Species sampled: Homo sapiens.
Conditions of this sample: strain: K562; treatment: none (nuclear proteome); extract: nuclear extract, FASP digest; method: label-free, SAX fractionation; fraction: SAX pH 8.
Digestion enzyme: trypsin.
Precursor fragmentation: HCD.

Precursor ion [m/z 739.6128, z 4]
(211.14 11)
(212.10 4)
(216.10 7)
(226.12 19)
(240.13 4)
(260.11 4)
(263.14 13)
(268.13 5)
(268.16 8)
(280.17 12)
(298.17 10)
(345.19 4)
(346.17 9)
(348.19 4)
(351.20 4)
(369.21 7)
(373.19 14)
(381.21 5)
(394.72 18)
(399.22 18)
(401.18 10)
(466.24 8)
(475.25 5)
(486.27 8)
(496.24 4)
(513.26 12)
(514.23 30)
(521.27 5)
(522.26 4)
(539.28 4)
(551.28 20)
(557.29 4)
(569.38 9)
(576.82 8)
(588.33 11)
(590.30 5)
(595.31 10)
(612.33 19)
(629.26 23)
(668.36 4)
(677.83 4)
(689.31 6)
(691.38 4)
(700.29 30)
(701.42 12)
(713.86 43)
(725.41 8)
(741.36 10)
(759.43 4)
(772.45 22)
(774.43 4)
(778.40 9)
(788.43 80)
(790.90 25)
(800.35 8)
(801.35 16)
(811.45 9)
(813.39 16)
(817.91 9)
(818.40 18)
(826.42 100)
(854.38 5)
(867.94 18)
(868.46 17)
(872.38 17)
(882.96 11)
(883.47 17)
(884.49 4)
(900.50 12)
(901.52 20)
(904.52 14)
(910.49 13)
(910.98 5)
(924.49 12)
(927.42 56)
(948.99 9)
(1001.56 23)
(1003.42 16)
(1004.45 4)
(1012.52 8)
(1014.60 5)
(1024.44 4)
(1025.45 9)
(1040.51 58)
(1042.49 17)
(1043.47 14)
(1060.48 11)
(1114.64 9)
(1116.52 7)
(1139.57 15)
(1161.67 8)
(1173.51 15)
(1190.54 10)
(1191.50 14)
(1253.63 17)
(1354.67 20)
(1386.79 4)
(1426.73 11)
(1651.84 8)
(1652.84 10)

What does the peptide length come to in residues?
Number of residues: 28.

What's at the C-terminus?
It is arginine (R).

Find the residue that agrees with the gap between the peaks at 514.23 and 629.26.
The separation is 115.03, consistent with aspartate (D) at residue mass 115.03.

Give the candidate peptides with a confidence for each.
STPIGTSC(cam)QGAMLPSITNVINLADSHDR
Confidence in the match: very strong
Alternatives: none

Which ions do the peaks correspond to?
* 260.11 = internal GAM
* 268.13 = b3-H2O
* 268.16 = internal PIG
* 280.17 = internal LPS-H2O
* 298.17 = internal LPS
* 369.21 = internal TPIG
* 381.21 = b4-H2O
* 399.22 = b4
* 513.26 = internal PSITN
* 514.23 = y4
* 539.28 = b6-H2O
* 551.28 = y15^3+
* 557.29 = b6
* 612.33 = internal PSITNV
* 629.26 = y5
* 677.83 = y12^2+
* 700.29 = y6
* 813.39 = y7
* 817.91 = y15-NH3^2+
* 826.42 = y15^2+
* 882.96 = y16^2+
* 883.47 = y16^2+ isotope
* 927.42 = y8
* 1012.52 = y19^2+
* 1040.51 = y9
* 1060.48 = b11
* 1139.57 = y10
* 1173.51 = b12-H2O
* 1191.50 = b12
* 1253.63 = y11
* 1354.67 = y12
* 1651.84 = y15
* 1652.84 = y15 isotope

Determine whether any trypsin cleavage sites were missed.
It has none.

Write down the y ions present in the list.
y4, y5, y6, y7, y8, y9, y10, y11, y12, y15, y16 and y19.

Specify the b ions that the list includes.
b4, b6, b11 and b12.